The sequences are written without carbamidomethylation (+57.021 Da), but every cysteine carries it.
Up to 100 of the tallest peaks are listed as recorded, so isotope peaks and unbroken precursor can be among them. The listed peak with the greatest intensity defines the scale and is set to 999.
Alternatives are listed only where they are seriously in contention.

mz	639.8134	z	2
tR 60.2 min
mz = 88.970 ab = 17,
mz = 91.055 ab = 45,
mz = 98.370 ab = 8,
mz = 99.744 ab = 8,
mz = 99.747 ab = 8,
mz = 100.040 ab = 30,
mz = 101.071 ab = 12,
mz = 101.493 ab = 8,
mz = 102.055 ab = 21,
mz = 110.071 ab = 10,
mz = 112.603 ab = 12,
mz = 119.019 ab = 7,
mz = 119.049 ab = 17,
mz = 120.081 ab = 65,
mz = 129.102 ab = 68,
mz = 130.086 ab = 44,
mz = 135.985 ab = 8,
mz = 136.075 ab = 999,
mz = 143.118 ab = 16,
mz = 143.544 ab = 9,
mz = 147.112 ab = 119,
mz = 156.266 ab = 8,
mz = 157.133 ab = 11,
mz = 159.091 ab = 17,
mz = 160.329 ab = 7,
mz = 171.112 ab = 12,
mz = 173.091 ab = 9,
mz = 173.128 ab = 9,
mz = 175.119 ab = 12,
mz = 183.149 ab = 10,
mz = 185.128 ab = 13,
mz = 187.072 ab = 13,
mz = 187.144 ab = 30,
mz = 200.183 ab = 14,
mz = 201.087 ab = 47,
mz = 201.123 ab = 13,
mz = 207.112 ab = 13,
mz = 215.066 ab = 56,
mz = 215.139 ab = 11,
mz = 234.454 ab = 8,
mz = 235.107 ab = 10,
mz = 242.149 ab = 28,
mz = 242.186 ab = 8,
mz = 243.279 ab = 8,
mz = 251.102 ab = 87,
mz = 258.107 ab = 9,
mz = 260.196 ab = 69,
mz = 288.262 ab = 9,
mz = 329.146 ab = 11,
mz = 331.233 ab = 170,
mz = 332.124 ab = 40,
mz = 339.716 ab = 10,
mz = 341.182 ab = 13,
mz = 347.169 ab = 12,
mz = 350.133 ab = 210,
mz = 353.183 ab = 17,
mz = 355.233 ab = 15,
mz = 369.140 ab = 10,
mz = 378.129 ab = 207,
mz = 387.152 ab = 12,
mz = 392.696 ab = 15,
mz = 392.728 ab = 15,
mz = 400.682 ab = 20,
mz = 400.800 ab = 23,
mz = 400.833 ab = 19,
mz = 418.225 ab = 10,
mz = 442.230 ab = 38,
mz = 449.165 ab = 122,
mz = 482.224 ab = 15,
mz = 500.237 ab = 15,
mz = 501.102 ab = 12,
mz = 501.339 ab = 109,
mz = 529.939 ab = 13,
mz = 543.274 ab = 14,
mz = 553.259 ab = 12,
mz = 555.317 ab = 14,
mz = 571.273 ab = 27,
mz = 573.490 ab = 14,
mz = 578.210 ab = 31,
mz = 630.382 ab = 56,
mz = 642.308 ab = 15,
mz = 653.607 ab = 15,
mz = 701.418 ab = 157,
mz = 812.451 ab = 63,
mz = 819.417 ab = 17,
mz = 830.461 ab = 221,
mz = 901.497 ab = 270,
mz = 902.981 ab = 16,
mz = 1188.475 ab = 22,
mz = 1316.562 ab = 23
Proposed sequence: [Acetyl]-GDYAEAEGIALK
Certainty: 0.99
PTMs: acetylation on the N-terminus | Elemental formula: C56H87N13O21 | Theoretical neutral mass: 1277.6139 Da | Mass error: -1.3 ppm | Matched intensity: 77% | Bonds covered: 10 of 11 | From protein: SUMO-conjugating enzyme UBC9 (G4VRA7) | Species: Schistosoma mansoni | Observed mass: 1277.612 Da | Order not fixed by the main ion series: G8-I9
Peak assignments: 136.075 imm(Y), 901.497 y9, 830.461 y8, 350.133 a3, 378.129 b3, 331.233 y3, 701.418 y7, 449.165 b4, 147.112 y1, 501.339 y5, 260.196 y2, 129.102 y1-H2O, 812.451 y8-H2O, 630.382 y6, 215.066 b2, 201.087 internal AE, 130.086 y1-NH3, 578.210 b5, 100.040 b1, 242.149 internal GIA, 102.055 imm(E), 143.118 internal GI-CO, 355.233 internal GIAL, 207.112 internal YA-CO, 185.128 internal IA, 187.072 a2, 171.112 internal GI, 387.152 internal EAEG, 157.133 internal IA-CO, 235.107 internal YA, 258.107 internal AEG, 173.091 internal AE-CO, 242.186 y2-H2O

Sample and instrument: The biological material was derived from Schistosoma mansoni. The sample: material: esophageal fragment of adult worm; time: adult, 45 days after mouse infection. Cleaved with trypsin. Spectra were acquired on Q Exactive HF.